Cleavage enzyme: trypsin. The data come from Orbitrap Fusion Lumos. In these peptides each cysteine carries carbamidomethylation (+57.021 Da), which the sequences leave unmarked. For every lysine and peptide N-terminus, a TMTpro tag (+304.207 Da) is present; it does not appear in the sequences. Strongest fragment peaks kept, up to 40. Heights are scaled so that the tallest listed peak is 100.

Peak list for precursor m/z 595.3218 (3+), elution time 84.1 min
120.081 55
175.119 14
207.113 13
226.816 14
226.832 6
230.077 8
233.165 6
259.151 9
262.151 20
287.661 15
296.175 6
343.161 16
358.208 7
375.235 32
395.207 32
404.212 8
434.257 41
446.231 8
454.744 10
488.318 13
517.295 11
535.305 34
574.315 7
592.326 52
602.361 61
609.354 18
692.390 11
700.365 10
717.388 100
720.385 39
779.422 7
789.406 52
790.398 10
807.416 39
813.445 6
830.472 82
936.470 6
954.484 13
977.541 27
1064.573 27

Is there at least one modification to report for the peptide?
Nope.

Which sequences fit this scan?
ETGQSFLDNILSR
ID confidence: 0.99

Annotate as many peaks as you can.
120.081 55 F immonium
175.119 14 y1+
207.113 13 unknown
226.816 14 unknown
226.832 6 unknown
230.077 8 int. DN
233.165 6 unknown
259.151 9 unknown
262.151 20 y2+
287.661 15 unknown
296.175 6 unknown
343.161 16 int. LDN
358.208 7 y3-NH3+
375.235 32 y3+
395.207 32 unknown
404.212 8 unknown
434.257 41 b1+
446.231 8 unknown
454.744 10 unknown
488.318 13 y4+
517.295 11 b2-H2O+
535.305 34 b2+
574.315 7 b3-H2O+
592.326 52 b3+
602.361 61 y5+
609.354 18 unknown
692.390 11 a4+
700.365 10 y6-NH3+
717.388 100 y6+
720.385 39 b4+
779.422 7 a5+
789.406 52 b5-H2O+
790.398 10 unknown
807.416 39 b5+
813.445 6 y7-NH3+
830.472 82 y7+
936.470 6 b6-H2O+
954.484 13 b6+
977.541 27 y8+
1064.573 27 y9+

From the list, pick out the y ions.
y1, y2, y3, y4, y5, y6, y7, y8 and y9.

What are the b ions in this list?
b1, b2, b3, b4, b5 and b6.

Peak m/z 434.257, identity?
The signal at m/z 434.257 corresponds to b1+, namely the first residue (E), charge 1+.

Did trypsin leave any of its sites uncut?
No missed sites.